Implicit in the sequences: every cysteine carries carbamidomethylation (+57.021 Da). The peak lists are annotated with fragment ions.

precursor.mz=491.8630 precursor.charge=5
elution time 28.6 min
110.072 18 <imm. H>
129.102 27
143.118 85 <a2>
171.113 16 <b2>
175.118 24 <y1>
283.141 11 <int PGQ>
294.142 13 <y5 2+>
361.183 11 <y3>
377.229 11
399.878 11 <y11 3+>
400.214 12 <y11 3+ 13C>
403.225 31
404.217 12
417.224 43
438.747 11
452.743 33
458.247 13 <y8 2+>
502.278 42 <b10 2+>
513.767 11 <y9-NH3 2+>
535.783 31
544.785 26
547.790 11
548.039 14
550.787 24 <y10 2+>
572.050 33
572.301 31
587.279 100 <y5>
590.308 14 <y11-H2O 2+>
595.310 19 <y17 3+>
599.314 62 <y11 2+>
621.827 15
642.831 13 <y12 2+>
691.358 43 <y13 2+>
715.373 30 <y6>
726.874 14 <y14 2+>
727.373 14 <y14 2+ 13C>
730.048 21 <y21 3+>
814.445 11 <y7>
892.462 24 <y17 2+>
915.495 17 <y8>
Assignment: GLPPVAHPPHAPSPGQTVKPEADR
Assignment confidence: confident
Modifications: none | Molecular formula: C109H171N33O32 | Theoretical neutral mass: 2454.2768 Da | Precursor error: +0.7 ppm | Intensity explained: 67% | From protein: C-terminal-binding protein 1 (CTBP1, Q13363) | Residues: 410-433 | Measured neutral mass: 2454.279 Da

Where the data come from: Taxon: Homo sapiens. The method of fragmentation was HCD.